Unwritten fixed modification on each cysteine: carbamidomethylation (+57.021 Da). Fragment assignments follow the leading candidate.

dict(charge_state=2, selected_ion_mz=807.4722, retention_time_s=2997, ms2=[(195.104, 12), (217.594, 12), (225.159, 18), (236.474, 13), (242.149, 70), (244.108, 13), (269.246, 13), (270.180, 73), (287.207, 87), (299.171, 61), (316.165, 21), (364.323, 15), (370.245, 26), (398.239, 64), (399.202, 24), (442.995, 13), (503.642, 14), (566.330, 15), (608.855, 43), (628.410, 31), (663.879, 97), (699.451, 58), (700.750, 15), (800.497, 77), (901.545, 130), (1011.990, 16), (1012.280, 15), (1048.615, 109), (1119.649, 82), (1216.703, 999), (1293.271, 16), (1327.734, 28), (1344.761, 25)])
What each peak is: 628.410 y6, 699.451 y7 +A, 800.497 y8 +T, 901.545 y9 +T, 1048.615 y10 +F, 1119.649 y11 +A, 1216.703 y12 +P, 608.855 y12(2+), 1344.761 y13 +Q, 270.180 b3 +VGL, 398.239 b4 +Q, 566.330 b6 +PA, 1327.734 y13-NH3, 663.879 y13-H2O(2+), 370.245 a4, 242.149 LQ internal, 299.171 GLQ internal, 316.165 PAF internal
Peptide candidates:
1) VGLQPAFTTAGLLGLR: very strong
Modifications: none
Molecular formula: C74H124N20O20
Calculated monoisotopic mass: 1612.9301 Da
Explained intensity: 87%
Backbone bonds with an ion: 8 of 15
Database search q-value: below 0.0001
Organism: Chaetomium thermophilum
Observed mass: 1612.930 Da

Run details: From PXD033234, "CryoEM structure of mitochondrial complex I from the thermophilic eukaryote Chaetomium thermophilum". The sample under study is from Thermochaetoides thermophila. Sample details: material: purified mitochondrial complex I. Proteolytic enzyme: trypsin. The measurements used Orbitrap Fusion Lumos as the mass spectrometer and HCD for fragmentation.